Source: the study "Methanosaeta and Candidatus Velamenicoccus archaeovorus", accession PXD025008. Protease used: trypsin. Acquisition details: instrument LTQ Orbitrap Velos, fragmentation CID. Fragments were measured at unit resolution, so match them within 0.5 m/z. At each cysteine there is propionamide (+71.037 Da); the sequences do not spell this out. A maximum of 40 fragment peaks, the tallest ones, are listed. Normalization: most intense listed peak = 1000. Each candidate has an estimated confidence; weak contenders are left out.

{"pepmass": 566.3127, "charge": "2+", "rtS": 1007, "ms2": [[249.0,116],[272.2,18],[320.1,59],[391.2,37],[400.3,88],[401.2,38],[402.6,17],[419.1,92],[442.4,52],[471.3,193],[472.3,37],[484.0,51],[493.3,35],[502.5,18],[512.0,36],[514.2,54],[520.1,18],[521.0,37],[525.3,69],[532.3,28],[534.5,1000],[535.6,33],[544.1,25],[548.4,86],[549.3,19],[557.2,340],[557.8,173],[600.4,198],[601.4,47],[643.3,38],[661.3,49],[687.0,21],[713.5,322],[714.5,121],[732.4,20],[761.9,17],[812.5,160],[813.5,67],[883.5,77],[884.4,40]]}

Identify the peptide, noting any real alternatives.
M[Oxidation]TAVLEAPRK [99%]

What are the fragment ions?
b2 (249.0) | b3 (320.1) | a4 (391.2) | y3 (400.3) | b4 (419.1) | y8^2+ (442.4) | y4 (471.3) | y4 M+1 (472.3) | b5-18 (514.2) | b5 (532.3) | precursor-18^2+ (557.2) | y5 (600.4) | y5 M+1 (601.4) | b6-18 (643.3) | b6 (661.3) | y6 (713.5) | y6 M+1 (714.5) | b7 (732.4) | y7 (812.5) | y7 M+1 (813.5) | y8 (883.5) | y8 M+1 (884.4)

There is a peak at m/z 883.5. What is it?
m/z 883.5 corresponds to y8, i.e. the last 8 residues (AVLEAPRK), charge 1+.

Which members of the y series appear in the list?
y3, y4, y5, y6, y7 and y8.

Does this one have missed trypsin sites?
Count: 1. Location: after R9.

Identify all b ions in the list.
b2, b3, b4, b5, b6 and b7.